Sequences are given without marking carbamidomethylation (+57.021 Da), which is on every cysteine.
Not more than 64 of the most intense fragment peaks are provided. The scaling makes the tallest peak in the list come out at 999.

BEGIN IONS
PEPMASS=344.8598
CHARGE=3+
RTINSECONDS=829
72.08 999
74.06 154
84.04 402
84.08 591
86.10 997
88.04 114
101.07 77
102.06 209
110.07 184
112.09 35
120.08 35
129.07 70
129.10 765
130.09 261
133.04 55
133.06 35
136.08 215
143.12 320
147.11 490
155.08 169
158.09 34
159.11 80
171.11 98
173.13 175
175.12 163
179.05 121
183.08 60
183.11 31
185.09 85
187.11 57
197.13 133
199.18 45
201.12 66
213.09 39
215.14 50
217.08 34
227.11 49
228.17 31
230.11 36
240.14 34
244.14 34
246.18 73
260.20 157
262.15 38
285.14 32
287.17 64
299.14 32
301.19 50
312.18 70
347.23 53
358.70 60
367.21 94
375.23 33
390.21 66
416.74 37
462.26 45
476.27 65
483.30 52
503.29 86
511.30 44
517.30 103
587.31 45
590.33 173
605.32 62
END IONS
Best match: EAVKEESIK (prob. 0.99)
Calculated monoisotopic mass: 1031.5499 Da
Explained intensity: 68%
Bond coverage: 7 of 8
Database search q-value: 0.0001
Residues the ladder does not order: E1-A2
Annotation:
72.08 → V immonium
86.10 → L/I immonium
129.10 → y1-H2O
84.08 → K-NH3 immonium
147.11 → y1
84.04 → E-H2O immonium
143.12 → internal AV-CO
130.09 → y1-NH3
102.06 → a1
173.13 → internal SI-CO
260.20 → y2
74.06 → y1^2+
171.11 → internal AV
367.21 → y6^2+
201.12 → internal SI
476.27 → y4
605.32 → y5
183.08 → b2-H2O
358.70 → y6-NH3^2+
347.23 → y3
587.31 → y5-H2O
416.74 → y7^2+
217.08 → internal ES
228.17 → internal VK
183.11 → internal SI-H2O

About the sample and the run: Source organism: Mus musculus. Digestion: trypsin. Measured on Q Exactive (HCD).